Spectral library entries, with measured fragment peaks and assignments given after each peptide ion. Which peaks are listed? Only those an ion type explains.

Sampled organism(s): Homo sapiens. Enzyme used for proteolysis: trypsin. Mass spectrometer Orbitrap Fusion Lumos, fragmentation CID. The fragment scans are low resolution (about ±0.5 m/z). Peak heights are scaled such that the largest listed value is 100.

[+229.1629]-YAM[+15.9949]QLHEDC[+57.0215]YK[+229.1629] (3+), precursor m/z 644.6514
376.28 <73>[y1] 377.20 <19>[y1 M+1] 463.33 <22>[y5-H2O^2]
495.26 <46>[b6^2] 539.40 <27>[y2] 540.85 <55>[y6^2]
559.83 <49>[b7^2] 617.44 <100>[b8^2] 697.34 <19>[b9^2]
699.43 <47>[y3] 700.38 <8>[y3 M+1] 739.38 <23>[b4]
814.46 <73>[y4] 815.44 <8>[y4 M+1] 852.51 <47>[b5]
853.47 <7>[b5 M+1] 943.48 <66>[y5] 1080.52 <22>[y6]
Estimated confidence: 99%

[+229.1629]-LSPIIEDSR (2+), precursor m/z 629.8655
262.17 <52>[y2] 315.21 <2>[a1] 343.27 <7>[b1]
377.27 <5>[y3] 430.36 <8>[b2] 612.48 <3>[a4]
620.96 <16>[parent-H2O^2] 640.48 <6>[b4] 753.55 <7>[b5]
829.49 <9>[y7] 882.61 <11>[b6] 883.51 <2>[b6 M+1]
916.52 <11>[y8] 997.69 <100>[b7] 1084.61 <3>[b8]
Estimated confidence: 99%

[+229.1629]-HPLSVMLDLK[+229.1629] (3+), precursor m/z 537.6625
367.22 <3>[b1] 373.51 <12>[b5-H2O^2] 376.32 <43>[y1]
377.28 <13>[y1 M+1] 382.48 <17>[b5^2] 447.71 <22>[b6^2]
489.35 <27>[y2] 504.26 <21>[b7^2] 562.25 <100>[b8^2]
577.38 <3>[b3] 586.42 <4>[y3-H2O] 604.45 <45>[y3]
605.36 <22>[y3 M+1] 618.85 <60>[b9^2] 717.51 <15>[y4]
763.46 <3>[b5] 848.53 <2>[y5] 894.48 <3>[b6]
Estimated confidence: 99%

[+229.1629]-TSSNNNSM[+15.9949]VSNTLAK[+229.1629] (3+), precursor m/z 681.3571
376.29 <30>[y1] 377.31 <2>[y1 M+1] 447.32 <87>[y2]
448.29 <6>[y2 M+1] 467.75 <2>[b7^2] 472.30 <2>[y7-H2O^2]
532.41 <15>[b8-H2O^2] 541.36 <11>[b8^2] 560.38 <26>[y3]
561.41 <2>[y3 M+1] 581.76 <3>[b9-H2O^2] 590.84 <19>[b9^2]
625.44 <4>[b10-H2O^2] 634.35 <12>[b10^2] 643.46 <7>[y4-H2O]
661.43 <10>[y4] 662.44 <1>[y4 M+1] 732.84 <26>[b12-H2O^2]
733.47 <7>[b5] 741.95 <66>[b12^2] 757.51 <5>[y5-H2O]
758.57 <3>[y5-H2O M+1] 775.54 <7>[y5] 776.41 <3>[y5 M+1]
789.56 <100>[b13-H2O^2] 798.53 <36>[b13^2] 825.15 <20>[b14-H2O^2]
834.00 <33>[b14^2] 844.48 <8>[y6-H2O] 847.42 <4>[b6]
862.50 <10>[y6] 863.45 <2>[y6 M+1] 934.51 <4>[b7]
961.58 <2>[y7] 1081.44 <7>[b8] 1082.48 <1>[b8 M+1]
1180.56 <8>[b9] 1181.47 <2>[b9 M+1] 1267.59 <3>[b10]
1381.61 <2>[b11]
Estimated confidence: 99%